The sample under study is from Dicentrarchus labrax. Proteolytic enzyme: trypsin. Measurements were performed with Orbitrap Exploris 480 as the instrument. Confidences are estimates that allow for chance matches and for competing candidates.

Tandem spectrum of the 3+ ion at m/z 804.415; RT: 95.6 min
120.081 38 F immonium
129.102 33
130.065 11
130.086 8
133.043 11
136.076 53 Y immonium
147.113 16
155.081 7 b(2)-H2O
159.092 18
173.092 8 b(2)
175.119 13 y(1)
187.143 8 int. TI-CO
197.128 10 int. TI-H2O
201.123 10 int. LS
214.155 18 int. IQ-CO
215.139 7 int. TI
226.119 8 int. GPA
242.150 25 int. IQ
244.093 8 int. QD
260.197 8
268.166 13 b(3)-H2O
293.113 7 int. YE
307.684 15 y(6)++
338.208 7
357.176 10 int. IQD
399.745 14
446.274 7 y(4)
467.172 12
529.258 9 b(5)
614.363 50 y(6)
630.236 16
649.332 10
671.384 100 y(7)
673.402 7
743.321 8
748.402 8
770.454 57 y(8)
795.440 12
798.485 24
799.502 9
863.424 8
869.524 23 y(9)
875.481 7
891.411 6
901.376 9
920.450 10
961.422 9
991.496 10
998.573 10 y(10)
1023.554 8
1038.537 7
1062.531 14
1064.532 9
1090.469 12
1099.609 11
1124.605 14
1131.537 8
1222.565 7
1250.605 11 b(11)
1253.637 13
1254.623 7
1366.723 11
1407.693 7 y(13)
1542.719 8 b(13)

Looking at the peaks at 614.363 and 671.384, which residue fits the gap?
The two peaks differ by 57.021; this matches glycine (G), residue mass 57.021.

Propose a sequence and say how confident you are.
ATIQDIFSKMDYEVVGPAALSR (prob. 99%)

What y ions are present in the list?
y1, y4, y6, y7, y8, y9, y10 and y13.